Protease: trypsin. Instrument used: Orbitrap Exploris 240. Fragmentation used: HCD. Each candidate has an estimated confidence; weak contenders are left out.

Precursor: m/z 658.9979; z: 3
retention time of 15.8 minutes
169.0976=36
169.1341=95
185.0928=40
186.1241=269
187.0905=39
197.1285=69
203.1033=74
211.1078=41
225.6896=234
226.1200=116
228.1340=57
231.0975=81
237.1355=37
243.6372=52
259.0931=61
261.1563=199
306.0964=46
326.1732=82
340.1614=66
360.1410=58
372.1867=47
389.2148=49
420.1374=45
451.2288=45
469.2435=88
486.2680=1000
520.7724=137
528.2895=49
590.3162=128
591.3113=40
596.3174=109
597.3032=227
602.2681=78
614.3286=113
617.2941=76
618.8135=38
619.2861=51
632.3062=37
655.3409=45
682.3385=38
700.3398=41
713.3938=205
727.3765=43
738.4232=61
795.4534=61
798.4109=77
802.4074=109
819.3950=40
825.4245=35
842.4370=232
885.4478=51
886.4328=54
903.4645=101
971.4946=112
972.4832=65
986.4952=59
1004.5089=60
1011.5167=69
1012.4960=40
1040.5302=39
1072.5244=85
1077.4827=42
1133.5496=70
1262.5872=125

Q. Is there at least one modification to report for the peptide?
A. Modifications to report: none.

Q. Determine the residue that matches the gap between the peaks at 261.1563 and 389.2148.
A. The gap equals 128.0585 and corresponds to glutamine (Q), which has a residue mass of 128.0586.

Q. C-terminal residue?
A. Lysine, K.

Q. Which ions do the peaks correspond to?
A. y2 +NK = 261.1563, y3 +Q = 389.2148, y4 +P = 486.2680, y4++ = 243.6372, y5 +Q = 614.3286, y6 +V = 713.3938, y7 +E = 842.4370, y9 +TE = 1072.5244, b2 +GK = 186.1241, b7 = 655.3409, b8 +F = 802.4074, b9 +T = 903.4645, b10 +T = 1004.5089, b11 +E = 1133.5496, b12 +E = 1262.5872, y3-NH3 = 372.1867, y4-NH3 = 469.2435, y5-NH3 = 597.3032, b2-NH3 = 169.0976, b9-H2O = 885.4478, b9-NH3 = 886.4328, b10-H2O = 986.4952, internal-PV-CO = 169.1341, internal-TT-H2O = 185.0928, internal-PV = 197.1285, internal-TT = 203.1033, internal-QP = 226.1200, internal-VQ = 228.1340, internal-TE = 231.0975, internal-EE = 259.0931, internal-PVE = 326.1732, internal-PQN = 340.1614, internal-TEE = 360.1410, internal-PVESGF = 617.2941

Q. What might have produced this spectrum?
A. GKPVESGFTTEEVQPQNK
ID confidence: 0.99

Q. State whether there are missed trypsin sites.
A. No.

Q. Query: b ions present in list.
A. b2, b7, b8, b9, b10, b11 and b12.

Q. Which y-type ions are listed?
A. y2, y3, y4, y5, y6, y7 and y9.